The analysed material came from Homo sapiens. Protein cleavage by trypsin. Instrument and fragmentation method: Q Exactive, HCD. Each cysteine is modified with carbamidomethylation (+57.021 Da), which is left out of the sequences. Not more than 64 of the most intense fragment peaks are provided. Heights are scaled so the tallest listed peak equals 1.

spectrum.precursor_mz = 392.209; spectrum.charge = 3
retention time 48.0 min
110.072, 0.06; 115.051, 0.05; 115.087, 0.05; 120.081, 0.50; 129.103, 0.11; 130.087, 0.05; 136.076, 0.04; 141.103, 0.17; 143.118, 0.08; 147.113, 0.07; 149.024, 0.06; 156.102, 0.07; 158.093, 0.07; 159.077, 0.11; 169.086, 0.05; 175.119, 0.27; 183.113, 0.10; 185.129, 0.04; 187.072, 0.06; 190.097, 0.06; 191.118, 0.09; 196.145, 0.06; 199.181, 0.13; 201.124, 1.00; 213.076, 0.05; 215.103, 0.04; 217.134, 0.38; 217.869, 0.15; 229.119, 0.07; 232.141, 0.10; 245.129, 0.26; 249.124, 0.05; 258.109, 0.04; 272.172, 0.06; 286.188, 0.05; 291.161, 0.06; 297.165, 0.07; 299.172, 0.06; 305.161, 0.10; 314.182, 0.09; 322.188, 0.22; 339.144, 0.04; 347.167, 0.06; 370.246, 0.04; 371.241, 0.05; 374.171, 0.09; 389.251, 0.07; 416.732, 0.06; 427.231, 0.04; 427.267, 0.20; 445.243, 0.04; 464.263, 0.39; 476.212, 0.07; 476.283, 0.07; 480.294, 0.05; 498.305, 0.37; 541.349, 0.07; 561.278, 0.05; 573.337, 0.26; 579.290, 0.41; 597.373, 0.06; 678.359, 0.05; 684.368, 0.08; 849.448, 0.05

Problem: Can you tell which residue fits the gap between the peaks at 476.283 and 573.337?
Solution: The spacing of 97.054 matches proline (P), whose residue mass is 97.053.

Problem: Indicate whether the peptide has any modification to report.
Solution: Yes, it is modified: a diglycine remnant of ubiquitin on K8.

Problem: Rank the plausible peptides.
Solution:
- DLPFEPSK(gg)K | 99%

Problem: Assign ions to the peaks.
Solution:
mz,ion
120.081,imm F
129.103,y1-18
130.087,y1-17
147.113,y1
201.124,a2
229.119,b2
371.241,y2-18
374.171,int(PFE)
389.251,y2
427.231,int(PSK(gg))
476.283,y3
573.337,y4
684.368,y5-18
849.448,y6